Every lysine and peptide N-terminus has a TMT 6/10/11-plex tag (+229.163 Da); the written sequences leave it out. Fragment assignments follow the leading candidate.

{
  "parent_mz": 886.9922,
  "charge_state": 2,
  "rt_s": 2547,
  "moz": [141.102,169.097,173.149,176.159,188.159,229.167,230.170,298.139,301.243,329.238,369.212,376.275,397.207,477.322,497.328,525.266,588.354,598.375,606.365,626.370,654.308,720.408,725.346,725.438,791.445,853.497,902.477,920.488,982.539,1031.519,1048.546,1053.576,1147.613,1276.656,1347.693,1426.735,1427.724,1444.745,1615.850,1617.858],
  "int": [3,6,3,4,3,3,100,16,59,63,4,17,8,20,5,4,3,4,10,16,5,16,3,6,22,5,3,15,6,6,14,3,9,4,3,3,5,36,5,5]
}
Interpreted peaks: y1 376.275, y2 477.322, y3 606.365, y4 720.408, y5 791.445, y6 920.488, y7 1048.546, y8 1147.613, y9 1276.656, y10 1347.693, y11 1444.745, b1 329.238, b3 497.328, b4 626.370, b5 725.438, b6 853.497, b7 982.539, b8 1053.576, y3-H2O 588.354, y6-H2O 902.477, y7-NH3 1031.519, y11-H2O 1426.735, y11-NH3 1427.724, a1 301.243, a4 598.375, internal PA-CO 141.102, internal PA 169.097, internal PAE 298.139, internal PAEV 397.207, internal PAEVQ 525.266, internal PAEVQE 654.308, tag ion 230.170
Top hit: VPAEVQEANETK 99%
Modified residues: only the fixed ones | Molecular formula: C71[13C]8H131N17[15N]2O26 | Monoisotopic mass: 1771.9722 Da | Error: -1.3 ppm | Backbone bonds with an ion: 11 of 11 | Order taken from the database: none

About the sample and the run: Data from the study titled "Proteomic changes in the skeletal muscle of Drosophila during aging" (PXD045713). This sample is of Drosophila melanogaster origin. Sample conditions: run type: fraction series; strain: w1118; material: thorax (skeletal muscle), male; mixed conditions: age 1 week and 8 weeks; fraction: 6. Proteins were cut into peptides with trypsin. Acquisition details: instrument Orbitrap Fusion, fragmentation HCD.